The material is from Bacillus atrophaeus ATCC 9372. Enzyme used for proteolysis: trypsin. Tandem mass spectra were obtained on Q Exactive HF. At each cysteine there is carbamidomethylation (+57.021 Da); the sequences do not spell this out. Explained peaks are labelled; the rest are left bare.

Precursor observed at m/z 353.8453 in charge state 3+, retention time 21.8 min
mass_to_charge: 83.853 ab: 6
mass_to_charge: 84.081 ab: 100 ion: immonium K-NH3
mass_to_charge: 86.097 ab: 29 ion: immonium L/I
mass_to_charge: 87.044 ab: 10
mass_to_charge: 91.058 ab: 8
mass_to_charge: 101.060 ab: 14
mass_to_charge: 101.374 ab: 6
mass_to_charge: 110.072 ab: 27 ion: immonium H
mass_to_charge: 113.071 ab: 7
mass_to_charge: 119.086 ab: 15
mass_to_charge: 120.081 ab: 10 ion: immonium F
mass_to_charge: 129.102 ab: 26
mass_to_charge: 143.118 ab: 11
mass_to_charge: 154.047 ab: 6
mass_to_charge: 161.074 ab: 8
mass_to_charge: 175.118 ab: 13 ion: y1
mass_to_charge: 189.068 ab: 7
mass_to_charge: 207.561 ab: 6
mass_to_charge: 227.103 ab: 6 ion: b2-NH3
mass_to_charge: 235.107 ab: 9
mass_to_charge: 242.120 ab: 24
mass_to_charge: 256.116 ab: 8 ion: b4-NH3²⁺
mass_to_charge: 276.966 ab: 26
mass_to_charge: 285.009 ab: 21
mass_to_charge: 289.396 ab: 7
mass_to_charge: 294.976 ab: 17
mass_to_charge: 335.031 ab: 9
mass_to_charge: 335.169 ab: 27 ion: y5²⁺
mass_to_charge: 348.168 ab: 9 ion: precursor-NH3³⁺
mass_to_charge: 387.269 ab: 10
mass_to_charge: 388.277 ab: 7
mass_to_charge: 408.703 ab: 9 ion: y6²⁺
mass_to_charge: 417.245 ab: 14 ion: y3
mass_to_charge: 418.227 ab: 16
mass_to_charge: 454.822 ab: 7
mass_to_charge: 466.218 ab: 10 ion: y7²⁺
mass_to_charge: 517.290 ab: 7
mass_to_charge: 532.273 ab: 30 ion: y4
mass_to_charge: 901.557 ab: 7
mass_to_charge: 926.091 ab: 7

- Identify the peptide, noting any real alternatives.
  #1 KDFHDIER - 99%

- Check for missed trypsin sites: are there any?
  The missed-cleavage count is 1, with no cut after K1.

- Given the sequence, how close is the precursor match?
  The theoretical m/z is 353.8454, which gives an error of -0.4 ppm.

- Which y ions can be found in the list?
  y1, y3, y4, y5, y6 and y7.

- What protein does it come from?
  Short chain dehydrogenase (BATR1942_13765, A0ABM5M0I0), residues 196 to 203.